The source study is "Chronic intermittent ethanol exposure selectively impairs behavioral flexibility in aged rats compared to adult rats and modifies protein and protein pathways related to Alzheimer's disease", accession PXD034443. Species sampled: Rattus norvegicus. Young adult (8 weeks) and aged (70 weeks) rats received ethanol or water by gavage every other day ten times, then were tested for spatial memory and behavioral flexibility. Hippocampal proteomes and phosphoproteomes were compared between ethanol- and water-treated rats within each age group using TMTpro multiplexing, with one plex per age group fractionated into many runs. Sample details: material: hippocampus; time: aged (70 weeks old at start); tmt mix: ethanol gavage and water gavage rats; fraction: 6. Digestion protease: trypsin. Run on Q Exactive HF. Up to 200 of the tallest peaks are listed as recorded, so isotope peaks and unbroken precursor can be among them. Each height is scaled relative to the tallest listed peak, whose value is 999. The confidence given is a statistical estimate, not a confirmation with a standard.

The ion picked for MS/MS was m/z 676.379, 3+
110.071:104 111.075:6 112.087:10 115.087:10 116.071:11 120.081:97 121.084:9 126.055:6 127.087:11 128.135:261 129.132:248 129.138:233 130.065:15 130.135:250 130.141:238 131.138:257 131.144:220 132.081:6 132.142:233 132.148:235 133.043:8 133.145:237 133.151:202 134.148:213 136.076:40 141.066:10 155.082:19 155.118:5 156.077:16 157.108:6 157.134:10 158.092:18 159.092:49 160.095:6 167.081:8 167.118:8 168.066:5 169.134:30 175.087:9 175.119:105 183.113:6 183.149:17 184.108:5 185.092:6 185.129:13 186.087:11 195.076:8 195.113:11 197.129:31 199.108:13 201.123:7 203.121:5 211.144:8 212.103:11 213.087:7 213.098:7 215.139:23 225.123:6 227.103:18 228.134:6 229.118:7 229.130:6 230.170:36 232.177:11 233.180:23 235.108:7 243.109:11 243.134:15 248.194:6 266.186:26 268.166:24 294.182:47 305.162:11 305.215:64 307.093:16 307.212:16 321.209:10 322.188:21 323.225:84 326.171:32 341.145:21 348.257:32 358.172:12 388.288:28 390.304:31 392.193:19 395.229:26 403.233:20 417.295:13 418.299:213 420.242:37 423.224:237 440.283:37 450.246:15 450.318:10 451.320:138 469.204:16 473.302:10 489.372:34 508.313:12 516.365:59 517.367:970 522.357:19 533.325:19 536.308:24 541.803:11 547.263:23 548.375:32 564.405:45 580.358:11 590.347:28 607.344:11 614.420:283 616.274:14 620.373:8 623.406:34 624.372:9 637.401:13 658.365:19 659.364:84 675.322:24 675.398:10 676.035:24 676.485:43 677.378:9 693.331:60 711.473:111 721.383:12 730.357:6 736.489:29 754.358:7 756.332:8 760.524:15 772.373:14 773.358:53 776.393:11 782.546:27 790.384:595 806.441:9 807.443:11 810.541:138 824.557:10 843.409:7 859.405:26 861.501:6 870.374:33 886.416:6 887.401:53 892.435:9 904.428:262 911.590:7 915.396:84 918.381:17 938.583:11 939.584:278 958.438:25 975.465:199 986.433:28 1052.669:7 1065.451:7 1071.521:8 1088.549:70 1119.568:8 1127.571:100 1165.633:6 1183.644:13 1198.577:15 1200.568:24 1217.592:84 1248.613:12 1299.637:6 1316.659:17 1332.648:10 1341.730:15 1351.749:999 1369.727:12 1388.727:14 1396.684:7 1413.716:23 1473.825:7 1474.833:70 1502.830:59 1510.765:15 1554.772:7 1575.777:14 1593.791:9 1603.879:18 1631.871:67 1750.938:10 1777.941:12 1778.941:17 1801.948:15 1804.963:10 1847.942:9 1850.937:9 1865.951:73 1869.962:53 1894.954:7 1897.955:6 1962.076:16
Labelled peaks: 175.119 y1 +R; 322.188 y2 +F; 450.246 y3 +Q; 693.331 y5 +EN; 790.384 y6 +P; 904.428 y7 +N; 975.465 y8 +A; 1088.549 y9 +L; 1217.592 y10 +E; 1316.659 y11 +V; 1413.716 y12 +P; 1510.765 y13 +P; 418.299 b1 +[+304.2071]-L; 517.367 b2 +V; 614.420 b3 +P; 711.473 b4 +P; 810.541 b5 +V; 939.584 b6 +E; 1052.669 b7 +L; 157.108 y1-18; 158.092 y1-17; 305.162 y2-17; 547.263 y4-17; 772.373 y6-18; 773.358 y6-17; 886.416 y7-18; 887.401 y7-17; 958.438 y8-17; 1071.521 y9-17; 1200.568 y10-17; 1299.637 y11-17; 1396.684 y12-17; 390.304 a1; 489.372 a2; 782.546 a5; 911.590 a6; 157.134 internal-LA-28; 167.118 internal-PP-28; 169.134 internal-VP-28; 184.108 internal-NP-28; 185.129 internal-LA; 186.087 internal-AN; 195.113 internal-PP; 197.129 internal-VP; 199.108 internal-PE-28; 201.123 internal-VE-28; 212.103 internal-NP; 215.139 internal-EL-28; 225.123 internal-EL-18; 227.103 internal-PE; 229.118 internal-VE; 243.109 internal-NQ; 243.134 internal-EL; 294.182 internal-VPP; 326.171 internal-PVE; 341.145 internal-NPE; 423.224 internal-PPVE; 469.204 internal-PENQ; 536.308 internal-PPVEL; 607.344 internal-PPVELA; 616.274 internal-PENQF; 112.087 R-17 immonium; 120.081 F immonium; 305.215 cleaved tag; 128.135 reporter; 129.132 reporter; 129.138 reporter; 130.135 reporter; 130.141 reporter; 131.138 reporter; 131.144 reporter; 132.142 reporter; 132.148 reporter; 133.145 reporter; 133.151 reporter; 134.148 reporter; 121.084 F immonium isotope
ID: [+304.2071]-LVPPVELANPENQFR - near certain
PTMs: a TMTpro tag on the N-terminus
Theoretical neutral mass: 2026.1172 Da
Share of listed intensity explained: 67%
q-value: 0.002
Measured neutral mass: 2026.115 Da
Cleavage: one end was not made by the enzyme
Order not fixed by the main ion series: E11-N12